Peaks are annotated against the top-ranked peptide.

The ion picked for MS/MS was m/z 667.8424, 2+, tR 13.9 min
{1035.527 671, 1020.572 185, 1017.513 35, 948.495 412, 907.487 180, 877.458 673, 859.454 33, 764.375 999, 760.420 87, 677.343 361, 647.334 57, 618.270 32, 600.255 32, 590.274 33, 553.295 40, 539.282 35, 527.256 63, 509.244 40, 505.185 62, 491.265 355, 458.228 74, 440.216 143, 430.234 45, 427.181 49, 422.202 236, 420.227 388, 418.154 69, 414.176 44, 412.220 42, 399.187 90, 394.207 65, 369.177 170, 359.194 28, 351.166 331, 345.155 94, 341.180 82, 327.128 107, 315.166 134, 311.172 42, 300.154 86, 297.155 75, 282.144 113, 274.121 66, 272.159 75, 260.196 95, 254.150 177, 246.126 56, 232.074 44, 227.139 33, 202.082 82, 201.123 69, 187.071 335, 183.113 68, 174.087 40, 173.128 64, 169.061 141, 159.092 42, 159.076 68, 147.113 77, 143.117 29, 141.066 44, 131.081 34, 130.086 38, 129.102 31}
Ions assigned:
129.102	y1-H2O
130.086	y1-NH3
147.113	y1
159.076	a2
159.092	immonium W
169.061	b2-H2O
173.128	int(LS-CO)
183.113	int(LS-H2O)
187.071	b2
201.123	int(LS)
232.074	int(AC[Carbamidomethyl])
246.126	int(C[Carbamidomethyl]L-CO)
260.196	y2
272.159	a3
274.121	int(C[Carbamidomethyl]L)
282.144	b3-H2O
300.154	b3
345.155	int(SWA)
359.194	int(SALS)
369.177	b4-H2O
418.154	int(WAC[Carbamidomethyl])
420.227	y3
440.216	b5-H2O
458.228	b5
491.265	y4
505.185	int(SWAC[Carbamidomethyl])
553.295	b6-H2O
677.343	y5
764.375	y6
859.454	y7-H2O
877.458	y7
948.495	y8
1017.513	y9-H2O
1035.527	y9
Candidate sequences:
#1 EGLSALSWAC[Carbamidomethyl]LK (almost certain)
PTMs: carbamidomethylation on C10; Bond coverage: 10 of 11; Precursor neutral mass: 1333.670 Da

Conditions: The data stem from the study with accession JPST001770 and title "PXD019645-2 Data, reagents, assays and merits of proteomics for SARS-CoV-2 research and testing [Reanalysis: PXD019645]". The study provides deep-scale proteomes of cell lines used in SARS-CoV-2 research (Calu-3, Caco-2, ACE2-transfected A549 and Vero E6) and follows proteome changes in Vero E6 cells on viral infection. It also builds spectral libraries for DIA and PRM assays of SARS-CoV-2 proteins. Digestion: trypsin. Data acquired on Orbitrap Fusion Lumos.